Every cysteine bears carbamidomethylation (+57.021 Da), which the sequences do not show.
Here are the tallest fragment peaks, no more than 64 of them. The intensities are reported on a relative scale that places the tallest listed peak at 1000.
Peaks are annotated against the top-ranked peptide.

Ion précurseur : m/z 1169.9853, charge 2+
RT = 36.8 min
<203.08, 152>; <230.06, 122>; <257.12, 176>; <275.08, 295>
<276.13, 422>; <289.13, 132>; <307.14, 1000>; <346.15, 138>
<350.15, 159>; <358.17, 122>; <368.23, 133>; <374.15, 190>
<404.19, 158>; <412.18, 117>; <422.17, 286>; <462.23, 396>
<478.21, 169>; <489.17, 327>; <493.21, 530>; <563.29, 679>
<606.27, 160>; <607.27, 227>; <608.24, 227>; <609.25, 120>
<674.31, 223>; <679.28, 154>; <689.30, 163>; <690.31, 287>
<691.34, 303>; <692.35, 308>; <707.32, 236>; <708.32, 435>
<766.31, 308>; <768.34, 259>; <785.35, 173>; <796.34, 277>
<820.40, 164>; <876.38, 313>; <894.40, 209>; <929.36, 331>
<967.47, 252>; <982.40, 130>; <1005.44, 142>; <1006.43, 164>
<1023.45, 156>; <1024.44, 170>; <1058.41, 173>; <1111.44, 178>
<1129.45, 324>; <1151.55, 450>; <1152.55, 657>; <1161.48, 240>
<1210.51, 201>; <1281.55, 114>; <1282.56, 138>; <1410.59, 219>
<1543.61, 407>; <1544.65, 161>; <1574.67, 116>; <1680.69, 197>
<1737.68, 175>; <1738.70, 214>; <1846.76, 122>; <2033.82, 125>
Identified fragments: 307.14 (y2+), 493.21 (y4+), 1543.61 (y14+), 929.36 (y8+), 489.17 (b4+), 1129.45 (y10+), 766.31 (y7+), 275.08 (b2+), 422.17 (y3+), 796.34 (b7+), 1161.48 (precursor-NH3++), 608.24 (y5+), 1410.59 (b13+), 1210.51 (b11+), 1680.69 (y15+), 374.15 (b3+), 1111.44 (b10+), 1737.68 (y16+), 1058.41 (y9+), 1024.44 (y19-NH3++), 679.28 (y6+), 346.15 (a3+), 1282.56 (b12+ isotope), 289.13 (y2-H2O+), 982.40 (b9+), 1846.76 (b17+), 1281.55 (b12+)
Peptide candidates: {"CNVDLGHGEEVAEYSADADCK": "99%"}
Molecular formula: C94H143N27O39S2
Calculated mass: 2337.9478 Da
Precursor error: +3.5 ppm
Intensity explained: 44%
Residues whose order the peaks leave open: C1-N2, G8-E9, C20-K21

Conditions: Digestion enzyme: trypsin. Tandem mass spectra were obtained by HCD.